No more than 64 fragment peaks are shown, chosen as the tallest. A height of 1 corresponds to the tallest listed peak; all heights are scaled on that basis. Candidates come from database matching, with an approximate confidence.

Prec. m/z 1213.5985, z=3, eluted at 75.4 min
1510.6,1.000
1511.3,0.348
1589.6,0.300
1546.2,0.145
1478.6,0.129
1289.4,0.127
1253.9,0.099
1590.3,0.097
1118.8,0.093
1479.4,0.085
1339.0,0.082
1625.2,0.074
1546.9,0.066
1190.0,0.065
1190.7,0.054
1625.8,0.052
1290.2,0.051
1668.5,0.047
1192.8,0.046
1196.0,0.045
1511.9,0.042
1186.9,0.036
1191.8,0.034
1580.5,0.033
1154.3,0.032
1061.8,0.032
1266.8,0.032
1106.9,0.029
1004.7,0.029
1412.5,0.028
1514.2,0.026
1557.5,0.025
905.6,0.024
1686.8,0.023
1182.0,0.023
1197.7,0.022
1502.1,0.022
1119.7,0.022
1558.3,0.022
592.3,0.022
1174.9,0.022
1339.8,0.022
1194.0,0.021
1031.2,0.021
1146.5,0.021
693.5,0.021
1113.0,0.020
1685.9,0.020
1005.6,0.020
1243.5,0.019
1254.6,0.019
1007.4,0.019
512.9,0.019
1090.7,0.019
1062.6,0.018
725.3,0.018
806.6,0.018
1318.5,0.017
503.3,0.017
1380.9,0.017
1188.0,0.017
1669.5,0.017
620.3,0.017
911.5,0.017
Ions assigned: y6 at 592.3; y7 at 693.5; y9 at 905.6; y12 at 1266.8; y20^2 at 1061.8; y22^2 at 1118.8; y23^2 at 1154.3; y26^2 at 1253.9; y27^2 at 1289.4; y28^2 at 1339.0; y31^2 at 1510.6; y32^2 at 1546.2; y33^2 at 1589.6; y35^2 at 1668.5; b7 at 620.3; b20 at 1685.9; y14-H2O at 1478.6; b20 iso1 at 1686.8
Best match: FGVSASAPVM[+15.9949]VAGAAAGGPAAEEKTEFDVVLTDVGSSK (98%)
Monoisotopic mass: 3637.7822 Da; Backbone bonds with an ion: 15 of 37; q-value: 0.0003; Order taken from the database: F1-V3, S4-A5, P8-M10, G13-A15, P19-A20, A21-E26, F27-V29, V30-L31, D33-K38

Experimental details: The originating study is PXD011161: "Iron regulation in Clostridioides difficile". Sample source (organism): Clostridioides difficile 050-P50-2011. The study examines how Clostridioides difficile adapts to iron limitation and what role the ferric uptake regulator Fur plays, using transcriptomics, proteomics and metabolomics. Wild type and a fur mutant were grown in minimal medium with low (0.2 µM) or high (15 µM) iron and harvested in exponential phase. Digestion enzyme: trypsin. MS instrument: LTQ Orbitrap Elite | fragmentation: CID. Low-resolution MS/MS; allow 0.5 m/z on fragment masses.